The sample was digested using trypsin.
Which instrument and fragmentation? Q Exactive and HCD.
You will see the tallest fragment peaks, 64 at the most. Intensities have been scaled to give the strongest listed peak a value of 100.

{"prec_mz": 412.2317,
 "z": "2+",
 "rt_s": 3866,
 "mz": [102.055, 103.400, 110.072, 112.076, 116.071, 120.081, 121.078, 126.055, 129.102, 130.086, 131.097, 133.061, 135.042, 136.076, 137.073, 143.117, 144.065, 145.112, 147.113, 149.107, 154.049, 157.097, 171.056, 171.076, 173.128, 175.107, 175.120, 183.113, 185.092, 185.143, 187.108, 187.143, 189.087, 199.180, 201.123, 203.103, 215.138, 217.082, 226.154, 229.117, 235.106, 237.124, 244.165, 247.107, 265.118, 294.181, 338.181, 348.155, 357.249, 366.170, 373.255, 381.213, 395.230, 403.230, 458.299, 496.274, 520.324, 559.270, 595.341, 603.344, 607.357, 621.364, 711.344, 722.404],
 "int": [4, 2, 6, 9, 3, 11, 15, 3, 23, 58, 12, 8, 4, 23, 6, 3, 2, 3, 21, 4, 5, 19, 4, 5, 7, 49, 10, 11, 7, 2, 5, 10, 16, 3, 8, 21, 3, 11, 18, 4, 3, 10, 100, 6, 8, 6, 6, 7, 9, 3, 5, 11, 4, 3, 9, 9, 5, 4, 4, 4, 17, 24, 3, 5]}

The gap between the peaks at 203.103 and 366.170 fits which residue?
The step is 163.067; tyrosine (Y) has residue mass 163.063 and matches it.

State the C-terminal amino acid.
Residue: lysine (K).

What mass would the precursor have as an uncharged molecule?
822.449 Da, which is the difference m/z − 1.00728 multiplied by 2.

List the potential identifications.
TTYTIPK
ID confidence: 99%
Could also be: none close

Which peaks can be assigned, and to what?
244.165 → y2
130.086 → y1-NH3
175.107 → a2
621.364 → y5
136.076 → immonium Y
129.102 → y1-H2O
203.103 → b2
147.113 → y1
226.154 → y2-H2O
237.124 → internal-TY-CO
187.143 → internal-TI-CO
458.299 → y4
357.249 → y3
265.118 → internal-TY
348.155 → b3-H2O
185.092 → b2-H2O
247.107 → internal-TY-H2O
722.404 → y6
603.344 → y5-H2O
366.170 → b3
403.230 → prec-H2O(2+)
215.138 → internal-TI

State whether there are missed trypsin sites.
Zero.

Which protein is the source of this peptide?
S1 motif domain-containing protein (LOC112287674, A0A2K1K004), residues 49 to 55.

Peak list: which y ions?
y1, y2, y3, y4, y5 and y6.